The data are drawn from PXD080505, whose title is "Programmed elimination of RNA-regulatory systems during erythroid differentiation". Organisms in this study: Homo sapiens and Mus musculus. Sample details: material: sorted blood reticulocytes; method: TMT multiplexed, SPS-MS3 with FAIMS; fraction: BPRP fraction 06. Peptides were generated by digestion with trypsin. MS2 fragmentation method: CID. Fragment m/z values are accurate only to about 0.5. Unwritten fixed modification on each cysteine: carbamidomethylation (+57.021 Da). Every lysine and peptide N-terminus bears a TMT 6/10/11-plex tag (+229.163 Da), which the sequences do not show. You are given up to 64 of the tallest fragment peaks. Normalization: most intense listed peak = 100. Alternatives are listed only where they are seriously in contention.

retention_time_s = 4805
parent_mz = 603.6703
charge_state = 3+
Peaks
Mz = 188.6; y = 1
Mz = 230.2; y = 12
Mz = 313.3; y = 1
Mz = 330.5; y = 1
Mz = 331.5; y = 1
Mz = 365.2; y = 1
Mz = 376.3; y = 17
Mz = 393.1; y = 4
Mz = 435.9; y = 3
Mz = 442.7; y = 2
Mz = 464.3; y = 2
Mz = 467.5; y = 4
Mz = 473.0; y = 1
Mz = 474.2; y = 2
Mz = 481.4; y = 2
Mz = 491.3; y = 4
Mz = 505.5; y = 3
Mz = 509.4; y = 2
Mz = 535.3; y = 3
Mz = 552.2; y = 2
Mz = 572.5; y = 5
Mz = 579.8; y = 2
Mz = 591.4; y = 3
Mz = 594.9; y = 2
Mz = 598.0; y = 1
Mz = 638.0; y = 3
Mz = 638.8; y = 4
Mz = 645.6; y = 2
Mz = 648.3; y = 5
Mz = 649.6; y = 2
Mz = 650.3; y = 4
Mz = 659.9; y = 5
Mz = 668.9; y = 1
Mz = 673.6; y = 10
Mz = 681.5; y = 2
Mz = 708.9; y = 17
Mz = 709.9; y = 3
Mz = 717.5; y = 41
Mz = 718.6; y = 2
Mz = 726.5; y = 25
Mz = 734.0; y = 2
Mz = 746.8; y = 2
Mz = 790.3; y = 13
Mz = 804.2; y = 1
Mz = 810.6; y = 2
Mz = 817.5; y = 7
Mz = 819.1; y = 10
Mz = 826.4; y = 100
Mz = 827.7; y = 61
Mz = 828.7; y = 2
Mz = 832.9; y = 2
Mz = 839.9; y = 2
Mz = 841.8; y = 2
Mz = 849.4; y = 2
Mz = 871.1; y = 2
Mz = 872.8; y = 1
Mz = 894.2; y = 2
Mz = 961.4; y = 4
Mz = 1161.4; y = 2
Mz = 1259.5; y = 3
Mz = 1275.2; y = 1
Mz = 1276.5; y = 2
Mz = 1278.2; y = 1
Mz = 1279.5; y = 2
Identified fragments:
376.3 y1
393.1 b1
435.9 y5++
464.3 b2
535.3 b3
638.0 y8++
648.3 b4
673.6 y9++
708.9 y10++
717.5 b10++
Match: YAALYQPLFDK, carrying a sodium ion in place of a proton (+21.982 Da) at an undetermined site 90%
Measured neutral mass: 1807.989 Da